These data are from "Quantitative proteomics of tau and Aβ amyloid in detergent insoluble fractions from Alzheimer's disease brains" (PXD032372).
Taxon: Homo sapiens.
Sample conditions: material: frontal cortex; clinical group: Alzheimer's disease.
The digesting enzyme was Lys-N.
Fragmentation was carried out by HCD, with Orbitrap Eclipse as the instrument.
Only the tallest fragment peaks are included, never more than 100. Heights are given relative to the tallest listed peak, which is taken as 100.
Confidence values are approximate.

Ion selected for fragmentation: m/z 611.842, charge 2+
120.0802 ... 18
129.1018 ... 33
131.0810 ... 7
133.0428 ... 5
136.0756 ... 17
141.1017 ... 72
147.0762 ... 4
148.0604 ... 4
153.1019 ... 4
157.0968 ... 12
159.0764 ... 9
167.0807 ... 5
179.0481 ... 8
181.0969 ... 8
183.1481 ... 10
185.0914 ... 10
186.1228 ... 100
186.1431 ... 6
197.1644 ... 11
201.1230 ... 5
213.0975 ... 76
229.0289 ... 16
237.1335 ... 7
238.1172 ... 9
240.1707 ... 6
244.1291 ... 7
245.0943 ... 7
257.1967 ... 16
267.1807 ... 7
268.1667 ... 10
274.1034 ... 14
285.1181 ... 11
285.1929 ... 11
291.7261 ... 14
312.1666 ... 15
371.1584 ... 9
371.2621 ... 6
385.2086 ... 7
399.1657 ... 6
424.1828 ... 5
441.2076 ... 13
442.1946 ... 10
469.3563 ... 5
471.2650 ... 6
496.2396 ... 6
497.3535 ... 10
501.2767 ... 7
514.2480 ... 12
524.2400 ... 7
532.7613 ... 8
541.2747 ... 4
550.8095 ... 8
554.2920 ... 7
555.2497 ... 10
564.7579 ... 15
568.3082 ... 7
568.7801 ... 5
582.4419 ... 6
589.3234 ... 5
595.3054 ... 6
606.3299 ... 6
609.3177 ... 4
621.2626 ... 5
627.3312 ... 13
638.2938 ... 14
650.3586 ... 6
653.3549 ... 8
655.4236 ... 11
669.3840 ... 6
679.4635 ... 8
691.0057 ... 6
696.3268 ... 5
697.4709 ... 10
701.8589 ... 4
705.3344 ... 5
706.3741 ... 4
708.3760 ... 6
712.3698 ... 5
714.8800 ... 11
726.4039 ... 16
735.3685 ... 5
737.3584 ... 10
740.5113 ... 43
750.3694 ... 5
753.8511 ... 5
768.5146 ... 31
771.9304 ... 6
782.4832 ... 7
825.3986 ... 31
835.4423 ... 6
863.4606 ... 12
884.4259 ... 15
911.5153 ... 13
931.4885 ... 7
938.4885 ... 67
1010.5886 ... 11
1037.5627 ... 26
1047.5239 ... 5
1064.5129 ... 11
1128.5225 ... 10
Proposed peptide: [Carbamidomethyl]-KVLGDVIEVHG, probability 60%; K[Carbamidomethyl]VLGDVIEVHG, probability 30%
Protein match: Alpha-crystallin B chain (CRYAB, P02511); Location: 92-102; Species: Homo sapiens
Matched peaks, assuming the first:
186.12,b1
213.10,y2
257.20,a2
267.18,b2-H2O
268.17,b2-NH3
285.19,b2
312.17,y3
385.21,internal VLGD
441.21,y4
554.29,y5
653.35,y6
669.38,b6
750.37,y7-H2O
782.48,b7
825.40,y8
911.52,b8
938.49,y9
1010.59,b9
1037.56,y10